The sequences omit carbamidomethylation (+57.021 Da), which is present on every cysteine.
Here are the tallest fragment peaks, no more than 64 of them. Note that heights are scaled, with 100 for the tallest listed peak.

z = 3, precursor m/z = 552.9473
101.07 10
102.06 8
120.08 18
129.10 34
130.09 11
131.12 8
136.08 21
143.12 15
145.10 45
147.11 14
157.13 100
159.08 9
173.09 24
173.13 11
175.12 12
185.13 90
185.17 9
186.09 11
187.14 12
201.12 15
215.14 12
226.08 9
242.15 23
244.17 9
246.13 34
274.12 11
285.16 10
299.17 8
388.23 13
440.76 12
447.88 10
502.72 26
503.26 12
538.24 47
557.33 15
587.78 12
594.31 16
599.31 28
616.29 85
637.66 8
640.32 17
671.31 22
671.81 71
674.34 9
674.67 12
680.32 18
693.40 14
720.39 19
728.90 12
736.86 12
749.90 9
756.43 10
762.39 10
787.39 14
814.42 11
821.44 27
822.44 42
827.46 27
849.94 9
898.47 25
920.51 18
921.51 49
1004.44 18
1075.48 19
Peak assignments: 175.12 is y(1) | 388.23 is y(4) | 503.26 is y(5) | 640.32 is y(6) | 787.39 is y(7) | 1004.44 is y(9) | 502.72 is y(9)^2 | 1075.48 is y(10) | 538.24 is y(10)^2 | 587.78 is y(11)^2 | 616.29 is y(12)^2 | 680.32 is y(13)^2 | 736.86 is y(14)^2 | 185.13 is b(2) | 671.31 is y(13)-18^2 | 671.81 is y(13)-17^2 | 693.40 is b(8)-17 | 157.13 is a(2) | 186.09 is internal QG | 242.15 is internal IQ | 285.16 is internal QGV | 299.17 is internal IQG | 101.07 is imm. Q | 120.08 is imm. F
Potential peptides:
1. IAIQGVAGCFHDAAAR | 0.99
Molecular formula: C71H113N23O21S; Precursor error: -0.1 ppm; Intensity explained: 50%; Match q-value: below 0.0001
Apparently also in the isolation window: LAVTYPEIAK (2+, m/z 552.82): 147.11 is y(1) | 557.33 is y(5) | 720.39 is y(6) | 821.44 is y(7) | 920.51 is y(8)

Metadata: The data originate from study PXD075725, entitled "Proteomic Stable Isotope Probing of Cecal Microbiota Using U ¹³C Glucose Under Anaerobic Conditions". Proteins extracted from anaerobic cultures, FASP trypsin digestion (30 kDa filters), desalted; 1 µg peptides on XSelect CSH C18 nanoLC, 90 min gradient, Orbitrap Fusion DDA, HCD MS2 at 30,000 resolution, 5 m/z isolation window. Recorded for this sample: organism: mouse cecal microbiota; treatment: 100% U-13C glucose labelling; medium: deoxygenated M9 medium with 0.3 g/L sodium thioglycolate; setting: anaerobic incubation. Peptides were generated by digestion with trypsin. MS2 spectra: HCD, acquired on Orbitrap Fusion Lumos.